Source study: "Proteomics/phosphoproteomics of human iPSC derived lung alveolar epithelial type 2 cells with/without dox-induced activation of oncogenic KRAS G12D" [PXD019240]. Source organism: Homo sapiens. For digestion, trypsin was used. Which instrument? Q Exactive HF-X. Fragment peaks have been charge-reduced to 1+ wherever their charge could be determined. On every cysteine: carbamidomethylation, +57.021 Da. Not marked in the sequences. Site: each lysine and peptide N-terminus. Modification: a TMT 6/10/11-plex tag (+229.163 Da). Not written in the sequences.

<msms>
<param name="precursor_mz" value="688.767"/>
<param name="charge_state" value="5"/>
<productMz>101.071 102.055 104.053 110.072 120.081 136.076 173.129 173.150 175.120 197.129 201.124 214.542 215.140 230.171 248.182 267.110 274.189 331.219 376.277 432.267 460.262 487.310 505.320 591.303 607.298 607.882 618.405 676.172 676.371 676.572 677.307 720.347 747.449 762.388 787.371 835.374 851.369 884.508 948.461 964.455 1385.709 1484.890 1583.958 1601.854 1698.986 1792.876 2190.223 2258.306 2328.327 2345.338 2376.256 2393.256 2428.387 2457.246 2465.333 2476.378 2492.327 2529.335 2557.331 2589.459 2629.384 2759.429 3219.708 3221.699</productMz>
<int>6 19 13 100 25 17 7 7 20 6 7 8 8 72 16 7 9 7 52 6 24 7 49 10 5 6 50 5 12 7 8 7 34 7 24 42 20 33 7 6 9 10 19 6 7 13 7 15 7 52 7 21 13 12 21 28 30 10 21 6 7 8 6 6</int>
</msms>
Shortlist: {"TEMEDLM(ox)SSKDDVGKSVHELEK": "near certain"}
Monoisotopic mass: 3438.8034 Da
Cleavages seen: 17 of 21
Protein match: Myosin-9 (MYH9, P35579)
Taxon: Homo sapiens
Neutral mass: 3438.799 Da
Assigned peaks: {"imm. E": 102.055, "imm. M": 104.053, "imm. H": 110.072, "intact tag": 230.171, "int HE": 267.110, "b1": 331.219, "y1": 376.277, "a2": 432.267, "b2": 460.262, "y2-18": 487.310, "y2": 505.320, "b3": 591.303, "y3": 618.405, "b4": 720.347, "y4": 747.449, "b5": 835.374, "y5": 884.508, "b6": 948.461, "y9": 1484.890, "y10": 1583.958, "y11": 1698.986, "b12-64": 1792.876, "y14": 2258.306, "y15-17": 2328.327, "y15": 2345.338, "b16-64": 2393.256, "y16-64": 2428.387, "b16": 2457.246, "b17-64": 2492.327, "b18-64": 2629.384}